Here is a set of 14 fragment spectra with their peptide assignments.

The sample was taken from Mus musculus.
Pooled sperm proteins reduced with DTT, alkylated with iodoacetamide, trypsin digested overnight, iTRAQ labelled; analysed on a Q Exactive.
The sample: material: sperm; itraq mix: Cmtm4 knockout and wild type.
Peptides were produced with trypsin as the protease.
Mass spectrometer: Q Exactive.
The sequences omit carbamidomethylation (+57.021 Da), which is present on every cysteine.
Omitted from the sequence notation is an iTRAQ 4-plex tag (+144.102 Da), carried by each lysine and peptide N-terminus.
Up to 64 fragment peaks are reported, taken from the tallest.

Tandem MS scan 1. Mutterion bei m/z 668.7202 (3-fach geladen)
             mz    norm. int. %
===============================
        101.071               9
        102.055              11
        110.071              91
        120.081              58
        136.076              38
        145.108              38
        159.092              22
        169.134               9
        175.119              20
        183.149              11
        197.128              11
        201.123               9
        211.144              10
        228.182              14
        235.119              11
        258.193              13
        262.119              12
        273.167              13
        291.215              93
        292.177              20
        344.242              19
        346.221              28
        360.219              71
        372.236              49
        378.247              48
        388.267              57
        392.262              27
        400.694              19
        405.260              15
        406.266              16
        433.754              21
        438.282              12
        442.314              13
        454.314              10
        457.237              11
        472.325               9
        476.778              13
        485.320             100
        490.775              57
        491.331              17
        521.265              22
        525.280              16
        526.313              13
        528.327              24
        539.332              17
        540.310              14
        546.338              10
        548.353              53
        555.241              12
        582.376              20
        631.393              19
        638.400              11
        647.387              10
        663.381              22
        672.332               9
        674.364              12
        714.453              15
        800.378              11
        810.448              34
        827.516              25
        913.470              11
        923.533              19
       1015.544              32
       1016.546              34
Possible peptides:
1) FHQDQLQVLLVFTK (confident)
Modified residues: only the fixed ones; From protein: High affinity cAMP-specific and IBMX-insensitive 3',5'-cyclic phosphodiesterase 8A (Pde8a, O88502); Taxon: Mus musculus; Order not shown by the fragments: H2-Q5, V8-L10
Matched peaks: y1 = 291.215; immonium H = 110.071; immonium F = 120.081; cleaved tag = 145.108; y2 = 392.262; b7^2 = 521.265; b1 = 292.177; b5^2 = 400.694; y3 = 539.332; b6 = 913.470; b6^2 = 457.237; b5 = 800.378; y4 = 638.400; immonium Q = 101.071

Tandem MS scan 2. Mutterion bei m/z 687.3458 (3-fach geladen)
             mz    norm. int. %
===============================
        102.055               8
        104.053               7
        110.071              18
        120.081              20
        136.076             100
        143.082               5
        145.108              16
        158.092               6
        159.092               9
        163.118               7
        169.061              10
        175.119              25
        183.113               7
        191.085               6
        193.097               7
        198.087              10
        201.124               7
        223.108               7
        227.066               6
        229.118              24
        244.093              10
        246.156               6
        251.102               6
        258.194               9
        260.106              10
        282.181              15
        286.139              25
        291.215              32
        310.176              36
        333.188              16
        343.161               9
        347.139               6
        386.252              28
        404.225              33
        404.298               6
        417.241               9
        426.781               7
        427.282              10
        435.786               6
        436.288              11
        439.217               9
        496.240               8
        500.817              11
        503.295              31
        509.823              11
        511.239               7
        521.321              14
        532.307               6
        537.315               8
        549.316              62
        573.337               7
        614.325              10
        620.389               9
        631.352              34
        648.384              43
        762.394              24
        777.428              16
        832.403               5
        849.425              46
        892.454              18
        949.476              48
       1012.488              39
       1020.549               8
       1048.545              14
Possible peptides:
1) LQYVEDGVYSMQVASAR (confident)
Modified residues: only the fixed ones; From protein: Cytoskeleton-associated protein 4 (Ckap4, Q8BMK4); Taxon: Mus musculus; Order not shown by the fragments: none
Matched peaks: immonium Y = 136.076; b3 = 549.316; b7 = 949.476; y8 = 849.425; b4 = 648.384; y9 = 1012.488; y6 = 631.352; y4 = 404.225; y5 = 503.295; b2 = 386.252; y1 = 175.119; y7 = 762.394; int VE = 229.118; b6 = 892.454; y3 = 333.188; b5 = 777.428; cleaved tag = 145.108; b8 = 1048.545; a3 = 521.321; y6-NH3 = 614.325; int MQ = 260.106; a4 = 620.389; b1 = 258.194; a8 = 1020.549; immonium E = 102.055; int VE-CO = 201.124; immonium M = 104.053; int YS-CO = 223.108; int YS = 251.102; y1-NH3 = 158.092; y2 = 246.156; int SMQ = 347.139; y8-NH3 = 832.403

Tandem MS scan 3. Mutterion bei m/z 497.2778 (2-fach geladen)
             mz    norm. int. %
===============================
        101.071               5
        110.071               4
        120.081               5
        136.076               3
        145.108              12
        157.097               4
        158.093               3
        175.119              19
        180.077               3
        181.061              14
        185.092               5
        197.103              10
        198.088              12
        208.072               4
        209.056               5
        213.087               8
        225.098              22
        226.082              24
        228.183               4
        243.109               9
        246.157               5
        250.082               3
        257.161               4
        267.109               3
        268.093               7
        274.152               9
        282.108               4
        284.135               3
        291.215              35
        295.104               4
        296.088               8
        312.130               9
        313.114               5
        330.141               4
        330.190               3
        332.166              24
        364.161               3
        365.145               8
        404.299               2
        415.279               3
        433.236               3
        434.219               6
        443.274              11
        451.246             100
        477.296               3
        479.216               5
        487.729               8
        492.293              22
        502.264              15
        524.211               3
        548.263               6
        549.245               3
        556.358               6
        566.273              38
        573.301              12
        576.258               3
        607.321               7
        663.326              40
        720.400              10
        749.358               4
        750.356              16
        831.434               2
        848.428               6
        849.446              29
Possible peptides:
1) EIDAFVR (confident)
Modified residues: only the fixed ones; From protein: Choline dehydrogenase, mitochondrial (Chdh, Q8BJ64); Taxon: Mus musculus; Order not shown by the fragments: F5-V6
Matched peaks: y4 = 492.293; y1 = 175.119; b3 = 502.264; cleaved tag = 145.108; b4 = 573.301; y6 = 720.400; b1 = 274.152; y5 = 607.321; a1 = 246.157; immonium F = 120.081; y2-NH3 = 257.161; y1-NH3 = 158.093

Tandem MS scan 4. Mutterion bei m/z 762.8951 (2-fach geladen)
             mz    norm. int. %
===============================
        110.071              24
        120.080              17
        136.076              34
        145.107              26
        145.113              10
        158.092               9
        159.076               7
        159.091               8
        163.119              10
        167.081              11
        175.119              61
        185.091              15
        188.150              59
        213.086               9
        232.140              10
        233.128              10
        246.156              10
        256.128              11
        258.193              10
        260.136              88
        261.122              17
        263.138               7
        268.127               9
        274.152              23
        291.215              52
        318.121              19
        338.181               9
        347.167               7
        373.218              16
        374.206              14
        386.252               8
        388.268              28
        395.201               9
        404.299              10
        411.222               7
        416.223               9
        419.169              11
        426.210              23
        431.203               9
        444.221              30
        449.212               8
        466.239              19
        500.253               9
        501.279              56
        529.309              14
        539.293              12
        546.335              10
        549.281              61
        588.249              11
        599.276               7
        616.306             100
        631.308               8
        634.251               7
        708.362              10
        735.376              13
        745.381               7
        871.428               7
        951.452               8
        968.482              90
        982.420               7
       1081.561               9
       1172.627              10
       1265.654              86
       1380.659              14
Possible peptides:
1) DPSLPYLEQYR (confident)
Modified residues: only the fixed ones; Order not shown by the fragments: P2-S3, L7-E8
Matched peaks: y7 = 968.482; b1 = 260.136; y10 = 1265.654; y1 = 175.119; immonium Y = 136.076; b3 = 444.221; b3-H2O = 426.210; y3 = 466.239; int LPY = 374.206; b4-H2O = 539.293; y5 = 708.362; a1 = 232.140; y1-NH3 = 158.092; a3 = 416.223; y8 = 1081.561; y2 = 338.181; int PYLEQ = 631.308; y3-NH3 = 449.212; y7-NH3 = 951.452; y6 = 871.428

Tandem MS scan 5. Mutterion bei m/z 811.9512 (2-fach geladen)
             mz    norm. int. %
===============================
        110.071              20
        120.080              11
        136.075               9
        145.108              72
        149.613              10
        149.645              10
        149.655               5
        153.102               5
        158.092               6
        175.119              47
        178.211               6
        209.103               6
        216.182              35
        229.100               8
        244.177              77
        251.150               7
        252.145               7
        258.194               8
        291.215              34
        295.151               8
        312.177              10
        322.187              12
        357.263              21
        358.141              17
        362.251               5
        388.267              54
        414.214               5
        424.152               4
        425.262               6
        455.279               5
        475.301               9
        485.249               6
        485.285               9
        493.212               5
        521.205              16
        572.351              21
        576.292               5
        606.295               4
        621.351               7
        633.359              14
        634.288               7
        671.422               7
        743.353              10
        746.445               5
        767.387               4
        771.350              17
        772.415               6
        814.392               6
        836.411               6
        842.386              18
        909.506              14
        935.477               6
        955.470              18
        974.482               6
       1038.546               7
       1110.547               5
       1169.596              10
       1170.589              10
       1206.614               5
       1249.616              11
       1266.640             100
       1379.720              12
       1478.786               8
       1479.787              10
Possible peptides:
1) VIPMEYLHAIHR (confident)
Modified residues: only the fixed ones; From protein: Thymidine kinase 2, mitochondrial (Tk2, Q9R088); Taxon: Mus musculus; Order not shown by the fragments: H8-A9
Matched peaks: y10 = 1266.640; b1 = 244.177; cleaved tag = 145.108; y1 = 175.119; a1 = 216.182; b2 = 357.263; immonium H = 110.071; int PMEYLH = 771.350; int PME = 358.141; int PMEY = 521.205; y5 = 633.359; y7 = 909.506; int LHA = 322.187; y11 = 1379.720; y10-NH3 = 1249.616; y9+i = 1170.589; y2 = 312.177; y9 = 1169.596; immonium Y = 136.075; int PM = 229.100; y2-NH3 = 295.151; y8 = 1038.546; int LH = 251.150; int PMEYL = 634.288; y1-NH3 = 158.092; int YLHA = 485.249; int HA = 209.103; y3 = 425.262; y6 = 746.445; y9-H2O^2 = 576.292; int YLH = 414.214; int MEY = 424.152

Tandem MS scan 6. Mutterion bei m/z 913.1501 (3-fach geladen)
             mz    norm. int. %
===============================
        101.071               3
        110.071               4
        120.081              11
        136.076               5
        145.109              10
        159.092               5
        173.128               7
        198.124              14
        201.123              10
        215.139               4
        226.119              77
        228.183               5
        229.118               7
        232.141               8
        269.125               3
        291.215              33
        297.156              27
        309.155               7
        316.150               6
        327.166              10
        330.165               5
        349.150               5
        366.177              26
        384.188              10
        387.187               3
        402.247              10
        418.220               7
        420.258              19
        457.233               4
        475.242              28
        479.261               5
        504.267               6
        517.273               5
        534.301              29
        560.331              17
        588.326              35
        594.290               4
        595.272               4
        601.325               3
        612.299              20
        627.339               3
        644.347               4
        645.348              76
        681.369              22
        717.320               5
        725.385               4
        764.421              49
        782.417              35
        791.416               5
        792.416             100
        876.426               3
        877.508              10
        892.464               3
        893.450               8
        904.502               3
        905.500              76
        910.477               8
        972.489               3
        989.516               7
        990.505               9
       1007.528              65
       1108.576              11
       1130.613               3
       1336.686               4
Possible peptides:
1) SWGLGFLPQASIDLTPQTFNEK (confident)
Modified residues: only the fixed ones; From protein: DnaJ homolog subfamily C member 10 (Dnajc10, Q9DC23); Taxon: Mus musculus; Order not shown by the fragments: P8-Q9, A10-S11, D13-L14
Matched peaks: b6 = 792.416; int PQ = 226.119; b7 = 905.500; b5 = 645.348; y7 = 1007.528; a6 = 764.421; y5 = 782.417; b4 = 588.326; y1 = 291.215; y3 = 534.301; b3 = 475.242; int PQA = 297.156; y4 = 681.369; int PQASID = 612.299; y2 = 420.258; a4 = 560.331; int PQ-CO = 198.124; y8 = 1108.576; immonium F = 120.081; int TPQ = 327.166; y2-H2O = 402.247; int PQAS = 384.188; int SI = 201.123; cleaved tag = 145.109; a7 = 877.508; y7-NH3 = 990.505; y6-NH3 = 893.450; b1 = 232.141; y6 = 910.477; b2 = 418.220; int ID = 229.118; int TPQ-H2O = 309.155; int SI-CO = 173.128; y7-H2O = 989.516; int SID = 316.150; y7^2 = 504.267; y3-NH3 = 517.273; int DLT = 330.165; immonium W = 159.092; int PQTFNE = 717.320; y10 = 1336.686; int LT = 215.139; b3-H2O = 457.233; y11^2 = 725.385; b9 = 1130.613; immonium Q = 101.071; b5-H2O = 627.339; int ASID = 387.187; y6-H2O = 892.464

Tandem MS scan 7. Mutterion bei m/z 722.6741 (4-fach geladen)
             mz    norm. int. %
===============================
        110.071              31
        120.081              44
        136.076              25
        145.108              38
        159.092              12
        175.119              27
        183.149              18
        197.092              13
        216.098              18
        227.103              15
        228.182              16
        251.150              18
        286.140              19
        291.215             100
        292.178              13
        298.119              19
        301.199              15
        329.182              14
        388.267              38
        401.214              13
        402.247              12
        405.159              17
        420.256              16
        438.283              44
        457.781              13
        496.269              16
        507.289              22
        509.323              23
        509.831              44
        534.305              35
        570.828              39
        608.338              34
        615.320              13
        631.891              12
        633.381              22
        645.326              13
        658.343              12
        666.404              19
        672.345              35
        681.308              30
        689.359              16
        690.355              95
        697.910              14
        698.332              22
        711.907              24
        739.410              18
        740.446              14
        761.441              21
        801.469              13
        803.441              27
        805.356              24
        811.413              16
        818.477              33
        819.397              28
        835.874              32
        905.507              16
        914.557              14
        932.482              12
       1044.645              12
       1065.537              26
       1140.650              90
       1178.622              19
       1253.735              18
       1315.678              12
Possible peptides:
1) FLEVIKPFCVILPEIQKPER (confident)
Modified residues: only the fixed ones; From protein: Protein transport protein Sec61 subunit alpha isoform 1 (Sec61a1, P61620); Taxon: Mus musculus; Order not shown by the fragments: L2-E3, V4-K6, P7-F8, P13-E14, Q16-K17, P18-E19
Matched peaks: y8 = 1140.650; immonium F = 120.081; b6^2 = 509.831; y8^2 = 570.828; cleaved tag = 145.108; b3 = 534.305; y1 = 175.119; b9^2 = 711.907; b10^2 = 761.441; y9 = 1253.735; int PFC = 405.159; int PEIQK = 740.446; y6 = 914.557; b1 = 292.178; y5 = 801.469; y3 = 401.214; y6^2 = 457.781; b8^2 = 631.891

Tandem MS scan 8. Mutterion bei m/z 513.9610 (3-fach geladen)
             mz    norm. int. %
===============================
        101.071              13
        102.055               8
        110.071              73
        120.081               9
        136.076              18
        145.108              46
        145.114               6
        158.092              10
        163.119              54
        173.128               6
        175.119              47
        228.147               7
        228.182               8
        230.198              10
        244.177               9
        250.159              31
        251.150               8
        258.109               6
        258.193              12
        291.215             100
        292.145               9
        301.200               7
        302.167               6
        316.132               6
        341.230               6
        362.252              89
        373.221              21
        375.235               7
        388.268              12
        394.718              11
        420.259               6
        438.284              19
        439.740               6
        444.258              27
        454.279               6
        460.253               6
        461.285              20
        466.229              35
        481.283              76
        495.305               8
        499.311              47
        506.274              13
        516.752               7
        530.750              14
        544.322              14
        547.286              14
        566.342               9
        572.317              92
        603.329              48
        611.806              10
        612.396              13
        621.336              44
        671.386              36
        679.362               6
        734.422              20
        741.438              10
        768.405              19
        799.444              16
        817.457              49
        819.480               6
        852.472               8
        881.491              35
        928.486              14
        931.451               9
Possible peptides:
1) LDAQVQELHAK (confident)
Modified residues: only the fixed ones; From protein: Myosin-10 (Myh10, Q61879); Taxon: Mus musculus; Order not shown by the fragments: none
Matched peaks: y1 = 291.215; b4 = 572.317; y2 = 362.252; immonium H = 110.071; y3 = 499.311; cleaved tag = 145.108; b5 = 671.386; y3^2 = 250.159; b3 = 444.258; b2 = 373.221; b6 = 799.444; b7 = 928.486; a4 = 544.322; y4 = 612.396; immonium Q = 101.071; b1 = 258.193; a1 = 230.198; y5 = 741.438; int LH = 251.150; immonium E = 102.055; y6-NH3 = 852.472; int QE = 258.109

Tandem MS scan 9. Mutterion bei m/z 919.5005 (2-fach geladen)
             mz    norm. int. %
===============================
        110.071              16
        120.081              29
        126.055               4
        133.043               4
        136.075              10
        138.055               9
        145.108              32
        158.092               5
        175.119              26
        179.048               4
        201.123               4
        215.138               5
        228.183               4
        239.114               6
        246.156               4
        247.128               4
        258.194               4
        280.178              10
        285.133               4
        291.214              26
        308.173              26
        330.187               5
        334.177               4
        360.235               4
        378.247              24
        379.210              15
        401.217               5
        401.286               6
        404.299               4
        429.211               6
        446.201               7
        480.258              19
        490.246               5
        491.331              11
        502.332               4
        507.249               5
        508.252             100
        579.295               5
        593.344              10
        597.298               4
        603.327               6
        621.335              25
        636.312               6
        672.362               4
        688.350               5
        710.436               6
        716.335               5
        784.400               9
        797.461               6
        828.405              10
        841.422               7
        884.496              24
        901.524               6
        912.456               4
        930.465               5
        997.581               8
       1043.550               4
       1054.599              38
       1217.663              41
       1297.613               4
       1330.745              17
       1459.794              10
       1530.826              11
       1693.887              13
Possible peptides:
1) YAEIYGISSAHTLLR (confident)
Modified residues: only the fixed ones; From protein: Alpha-aminoadipic semialdehyde synthase, mitochondrial (Aass, Q99K67); Taxon: Mus musculus; Order not shown by the fragments: A10-H11
Matched peaks: b3 = 508.252; y11 = 1217.663; y10 = 1054.599; cleaved tag = 145.108; b1 = 308.173; y1 = 175.119; b4 = 621.335; y8 = 884.496; a3 = 480.258; y12 = 1330.745; immonium H = 110.071; b2 = 379.210; y14 = 1530.826; immonium Y = 136.075; y13 = 1459.794; a1 = 280.178; a4 = 593.344; b5 = 784.400; y9 = 997.581; b6 = 841.422; y6 = 710.436; b4-H2O = 603.327; y3 = 401.286; int HT = 239.114; y7 = 797.461; y1-NH3 = 158.092; int TL = 215.138; b3-H2O = 490.246; int IS = 201.123; int IYG = 334.177; y4 = 502.332

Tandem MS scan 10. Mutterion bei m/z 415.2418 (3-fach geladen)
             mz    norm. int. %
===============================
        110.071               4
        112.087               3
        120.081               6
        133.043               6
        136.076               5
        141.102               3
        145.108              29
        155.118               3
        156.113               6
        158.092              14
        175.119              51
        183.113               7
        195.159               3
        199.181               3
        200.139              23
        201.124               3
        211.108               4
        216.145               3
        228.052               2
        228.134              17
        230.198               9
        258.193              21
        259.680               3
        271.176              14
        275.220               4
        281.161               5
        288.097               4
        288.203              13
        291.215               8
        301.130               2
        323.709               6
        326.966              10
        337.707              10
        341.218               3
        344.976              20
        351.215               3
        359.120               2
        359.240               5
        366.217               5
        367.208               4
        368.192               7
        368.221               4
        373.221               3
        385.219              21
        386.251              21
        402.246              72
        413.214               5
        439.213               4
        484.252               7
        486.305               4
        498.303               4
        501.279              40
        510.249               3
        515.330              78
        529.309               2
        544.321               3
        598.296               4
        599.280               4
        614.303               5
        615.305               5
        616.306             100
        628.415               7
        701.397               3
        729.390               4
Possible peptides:
1) IQDDIINLR (confident)
Modified residues: only the fixed ones; From protein: Coiled-coil domain-containing protein 63 (Ccdc63, Q8CDV6); Taxon: Mus musculus; Order not shown by the fragments: none
Matched peaks: b4 = 616.306; y4 = 515.330; y3 = 402.246; y1 = 175.119; b3 = 501.279; cleaved tag = 145.108; int IN-CO = 200.139; b1 = 258.193; b2 = 386.251; y3-NH3 = 385.219; int IN = 228.134; y2-NH3 = 271.176; y1-NH3 = 158.092; y2 = 288.203; a1 = 230.198; b3-NH3 = 484.252; y5 = 628.415; b5 = 729.390; b4-H2O = 598.296; y4-NH3 = 498.303; b4-NH3 = 599.280; int IIN = 341.218; immonium R-NH3 = 112.087; a5 = 701.397; int QDD = 359.120

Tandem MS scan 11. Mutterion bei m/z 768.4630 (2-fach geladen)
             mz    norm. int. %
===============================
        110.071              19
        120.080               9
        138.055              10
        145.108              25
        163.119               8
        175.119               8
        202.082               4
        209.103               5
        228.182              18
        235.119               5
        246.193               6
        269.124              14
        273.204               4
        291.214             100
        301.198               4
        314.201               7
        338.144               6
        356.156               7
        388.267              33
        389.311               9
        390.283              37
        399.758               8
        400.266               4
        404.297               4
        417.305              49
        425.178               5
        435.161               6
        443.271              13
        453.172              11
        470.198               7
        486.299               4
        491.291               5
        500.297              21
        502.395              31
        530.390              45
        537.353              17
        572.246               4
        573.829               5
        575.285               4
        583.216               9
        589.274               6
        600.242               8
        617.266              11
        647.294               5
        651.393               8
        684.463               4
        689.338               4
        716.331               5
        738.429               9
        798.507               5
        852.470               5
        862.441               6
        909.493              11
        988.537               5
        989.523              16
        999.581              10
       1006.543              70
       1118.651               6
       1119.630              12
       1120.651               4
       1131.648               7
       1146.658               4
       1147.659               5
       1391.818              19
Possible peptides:
1) KIPGNSNFVK (confident)
Modified residues: only the fixed ones; From protein: Glycerol kinase 2 (Gk2, Q9WU65); Taxon: Mus musculus; Order not shown by the fragments: none
Matched peaks: y1 = 291.214; y8 = 1006.543; b1 = 417.305; b2 = 530.390; y2 = 390.283; a2 = 502.395; cleaved tag = 145.108; b7^2 = 500.297; y3 = 537.353; y8-NH3 = 989.523; int PGN = 269.124; b6^2 = 443.271; y9 = 1119.630; int PGNSNF = 617.266; y7 = 909.493; b7 = 999.581; immonium F = 120.080; a1 = 389.311; y5 = 738.429; y4 = 651.393; b5^2 = 399.758; int PGNS = 356.156; int PGNSN = 470.198; a8 = 1118.651; b7-H2O^2 = 491.291; b5 = 798.507; b8^2 = 573.829; y8-H2O = 988.537; b8+i = 1147.659; y6 = 852.470; y1-H2O = 273.204; b4 = 684.463; b8 = 1146.658; int NS = 202.082

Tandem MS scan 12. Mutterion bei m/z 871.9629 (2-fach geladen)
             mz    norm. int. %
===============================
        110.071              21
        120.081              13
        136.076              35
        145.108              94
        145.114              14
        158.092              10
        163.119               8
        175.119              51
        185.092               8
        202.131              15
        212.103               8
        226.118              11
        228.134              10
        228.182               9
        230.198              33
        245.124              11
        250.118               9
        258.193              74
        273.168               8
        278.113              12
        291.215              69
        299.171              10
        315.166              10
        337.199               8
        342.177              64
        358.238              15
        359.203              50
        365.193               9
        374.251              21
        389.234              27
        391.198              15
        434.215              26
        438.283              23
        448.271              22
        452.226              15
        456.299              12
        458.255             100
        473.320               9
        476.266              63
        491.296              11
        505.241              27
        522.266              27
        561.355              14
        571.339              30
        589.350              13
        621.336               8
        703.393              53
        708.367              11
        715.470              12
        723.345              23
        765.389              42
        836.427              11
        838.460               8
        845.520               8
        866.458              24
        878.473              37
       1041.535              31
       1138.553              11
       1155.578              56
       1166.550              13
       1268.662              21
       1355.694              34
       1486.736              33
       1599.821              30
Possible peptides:
1) GYSVGDLLQEVM[Oxidation]K (fairly confident)
Modified residues: oxidation on M12; Order not shown by the fragments: V4-D6, L8-M12
Matched peaks: cleaved tag = 145.108; y1 = 291.215; immonium Y = 136.076; b3-H2O = 434.215; b6 = 723.345; y2-CH4SO = 374.251; b1 = 202.131; b3 = 452.226; b7 = 836.427; y3-CH4SO = 473.320; b2 = 365.193; a2 = 337.199

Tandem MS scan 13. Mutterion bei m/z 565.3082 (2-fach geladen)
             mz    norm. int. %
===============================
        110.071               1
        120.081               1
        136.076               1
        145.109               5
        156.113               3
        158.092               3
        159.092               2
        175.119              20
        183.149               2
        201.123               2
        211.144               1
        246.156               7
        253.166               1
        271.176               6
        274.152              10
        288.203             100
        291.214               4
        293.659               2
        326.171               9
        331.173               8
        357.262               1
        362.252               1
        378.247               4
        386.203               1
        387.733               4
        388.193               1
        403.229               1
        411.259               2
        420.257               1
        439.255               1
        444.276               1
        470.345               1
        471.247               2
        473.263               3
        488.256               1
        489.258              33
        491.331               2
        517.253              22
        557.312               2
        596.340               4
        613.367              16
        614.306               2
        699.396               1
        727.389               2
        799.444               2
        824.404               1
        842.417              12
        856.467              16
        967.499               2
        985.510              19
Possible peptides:
1) EGWPLDIR (confident)
Modified residues: only the fixed ones; From protein: Aconitate hydratase, mitochondrial (Aco2, Q99KI0); Taxon: Mus musculus; Order not shown by the fragments: none
Matched peaks: y2 = 288.203; a3 = 489.258; b3 = 517.253; y1 = 175.119; y5 = 613.367; y7 = 856.467; b6 = 842.417; b1 = 274.152; int PLD = 326.171; b2 = 331.173; a1 = 246.156; y2-NH3 = 271.176; cleaved tag = 145.109; y5-NH3 = 596.340; y1-NH3 = 158.092; b5 = 727.389; b4 = 614.306; y6 = 799.444; int PL-CO = 183.149; immonium W = 159.092; y3-NH3 = 386.203; y3 = 403.229; int PL = 211.144; int PLDI = 439.255; a5 = 699.396; b6-H2O = 824.404

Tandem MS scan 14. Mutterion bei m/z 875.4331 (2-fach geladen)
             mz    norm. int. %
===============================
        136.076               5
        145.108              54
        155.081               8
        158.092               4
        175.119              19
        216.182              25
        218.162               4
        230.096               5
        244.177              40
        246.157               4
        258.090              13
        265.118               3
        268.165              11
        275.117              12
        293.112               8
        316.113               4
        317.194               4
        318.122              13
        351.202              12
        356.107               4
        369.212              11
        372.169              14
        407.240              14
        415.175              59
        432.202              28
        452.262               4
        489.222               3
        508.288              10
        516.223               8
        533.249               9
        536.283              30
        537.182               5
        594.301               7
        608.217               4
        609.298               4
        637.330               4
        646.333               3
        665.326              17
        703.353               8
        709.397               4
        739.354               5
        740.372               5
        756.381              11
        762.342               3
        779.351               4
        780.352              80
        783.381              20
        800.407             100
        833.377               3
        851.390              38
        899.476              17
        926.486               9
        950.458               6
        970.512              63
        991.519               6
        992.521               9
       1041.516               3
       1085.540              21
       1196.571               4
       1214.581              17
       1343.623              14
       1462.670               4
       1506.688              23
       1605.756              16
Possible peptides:
1) VYEEDAVPGLTPCR (confident)
Modified residues: only the fixed ones; From protein: Cytochrome b-c1 complex subunit 1, mitochondrial (Uqcrc1, Q9CZ13); Taxon: Mus musculus; Order not shown by the fragments: P12-C13
Matched peaks: y7 = 800.407; b5 = 780.352; y9 = 970.512; y3-NH3 = 415.175; cleaved tag = 145.108; b1 = 244.177; b6 = 851.390; b3 = 536.283; y3 = 432.202; a1 = 216.182; y13 = 1506.688; y10 = 1085.540; y7-NH3 = 783.381; y1 = 175.119; b4 = 665.326; y11 = 1214.581; y8 = 899.476; b2 = 407.240; y12 = 1343.623; int PC = 258.090; y2-NH3 = 318.122; int PGLT = 369.212; int AVP = 268.165; a3 = 508.288; y4 = 533.249; y4-NH3 = 516.223; int PG = 155.081; int YE = 293.112; y6 = 703.353; b7 = 950.458; immonium Y = 136.076; int PC-CO = 230.096; int YEED = 537.182; y11-H2O = 1196.571; a4 = 637.330; y1-NH3 = 158.092; int EDA = 316.113; b6-H2O = 833.377; int YE-CO = 265.118; b5-H2O = 762.342; y5 = 646.333